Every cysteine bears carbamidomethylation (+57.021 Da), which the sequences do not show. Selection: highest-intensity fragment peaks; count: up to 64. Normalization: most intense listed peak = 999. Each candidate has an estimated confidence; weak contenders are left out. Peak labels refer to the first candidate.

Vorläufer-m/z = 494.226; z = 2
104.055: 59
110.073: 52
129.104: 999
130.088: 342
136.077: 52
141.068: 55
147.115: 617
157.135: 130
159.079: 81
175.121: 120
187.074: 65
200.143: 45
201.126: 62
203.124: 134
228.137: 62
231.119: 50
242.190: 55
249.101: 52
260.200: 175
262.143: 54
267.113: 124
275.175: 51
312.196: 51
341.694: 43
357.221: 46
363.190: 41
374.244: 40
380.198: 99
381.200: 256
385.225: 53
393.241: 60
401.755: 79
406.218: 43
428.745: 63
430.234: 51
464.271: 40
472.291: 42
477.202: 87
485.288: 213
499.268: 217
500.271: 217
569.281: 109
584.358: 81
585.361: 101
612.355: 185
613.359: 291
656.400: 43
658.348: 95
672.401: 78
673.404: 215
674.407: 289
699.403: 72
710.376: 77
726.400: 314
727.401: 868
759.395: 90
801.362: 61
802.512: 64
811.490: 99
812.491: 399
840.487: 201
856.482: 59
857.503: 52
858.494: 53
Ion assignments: 147.12 [y1+], 275.18 [y3+], 406.22 [y4+], 569.28 [y5+], 187.07 [b2+], 129.10 [y1-H2O+], 130.09 [y1-NH3+], 200.14 [y2-H2O+], 201.13 [y2-NH3+], 159.08 [a2+], 104.06 [immonium M], 136.08 [immonium Y]
Peptide call: GETMYMGAK
Estimated confidence: 0.99
Other possibilities: none close
Mods: none; Formula: C41H66N10O14S2; Matched intensity: 28%; Backbone bonds with an ion: 5 of 8; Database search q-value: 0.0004; Species: Carnobacterium maltaromaticum; Precursor neutral mass: 986.437 Da

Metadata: The proteins were cleaved with trypsin. Spectra were acquired by HCD fragmentation; the instrument was Q Exactive HF-X.